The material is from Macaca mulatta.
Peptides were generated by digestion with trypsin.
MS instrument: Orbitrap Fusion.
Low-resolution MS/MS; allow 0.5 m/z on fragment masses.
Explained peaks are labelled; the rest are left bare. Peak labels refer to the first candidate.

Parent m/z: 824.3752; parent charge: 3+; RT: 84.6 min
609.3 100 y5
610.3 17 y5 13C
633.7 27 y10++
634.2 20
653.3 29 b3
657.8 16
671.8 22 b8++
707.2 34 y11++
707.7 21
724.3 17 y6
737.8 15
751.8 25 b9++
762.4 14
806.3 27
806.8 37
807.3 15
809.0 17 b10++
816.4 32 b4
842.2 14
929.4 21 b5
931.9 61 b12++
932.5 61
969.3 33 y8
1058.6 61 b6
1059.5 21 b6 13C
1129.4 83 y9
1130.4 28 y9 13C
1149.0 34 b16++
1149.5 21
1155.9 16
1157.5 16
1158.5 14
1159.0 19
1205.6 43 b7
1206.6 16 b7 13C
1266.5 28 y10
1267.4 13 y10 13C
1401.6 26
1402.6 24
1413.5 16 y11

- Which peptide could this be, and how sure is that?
  #1 [+304.2071]-SFNYIEFHC[+57.0215]NMDGYVDR	99%

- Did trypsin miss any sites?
  Count: 0.

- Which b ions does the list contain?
  b3, b4, b5, b6, b7, b8, b9, b10, b12 and b16.

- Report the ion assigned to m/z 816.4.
  m/z: 816.4 | Ion: b4 | Description: the first 4 residues (SFNY), charge 1+

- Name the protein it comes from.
  Epididymal protein 3B (EDDM3B, F7G6N7), residues 119 to 135 (shared; other genes: 1).